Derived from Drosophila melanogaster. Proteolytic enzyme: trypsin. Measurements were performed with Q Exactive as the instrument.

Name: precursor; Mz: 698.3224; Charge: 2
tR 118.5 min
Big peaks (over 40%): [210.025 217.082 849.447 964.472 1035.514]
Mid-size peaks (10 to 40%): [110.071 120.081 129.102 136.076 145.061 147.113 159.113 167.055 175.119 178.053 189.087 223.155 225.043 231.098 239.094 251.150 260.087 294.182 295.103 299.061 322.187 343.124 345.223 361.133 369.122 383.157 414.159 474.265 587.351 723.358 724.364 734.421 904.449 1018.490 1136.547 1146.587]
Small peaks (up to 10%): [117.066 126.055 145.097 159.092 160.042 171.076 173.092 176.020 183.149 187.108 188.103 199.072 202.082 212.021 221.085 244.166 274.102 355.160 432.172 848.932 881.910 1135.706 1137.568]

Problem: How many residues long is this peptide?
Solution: It has 13 residues.

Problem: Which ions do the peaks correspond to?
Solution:
ion	m/z
y8	964.472
y9	1035.514
internal-DT	217.082
y7	849.447
y6	734.421
b3	260.087
internal-DT-CO	189.087
immonium F	120.081
y3	345.223
y5	587.351
b2	145.061
y4	474.265
y10	1136.547
y1	175.119
b4	361.133
b4-H2O	343.124
y9-NH3	1018.490
b5-H2O	414.159
b5	432.172
a2	117.066
internal-TA-CO	145.097
internal-GDT	274.102
internal-DT-H2O	199.072
internal-TA	173.092

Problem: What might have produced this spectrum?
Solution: SGDTADDFIEGLR
Assignment confidence: 0.99
Close rivals: none close

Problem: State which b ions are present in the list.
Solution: b2, b3, b4 and b5.

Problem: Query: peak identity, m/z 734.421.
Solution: m/z: 734.421 | Ion: y6 | Description: the last 6 residues (FIEGLR), charge 1+

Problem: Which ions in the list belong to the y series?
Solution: y1, y3, y4, y5, y6, y7, y8, y9 and y10.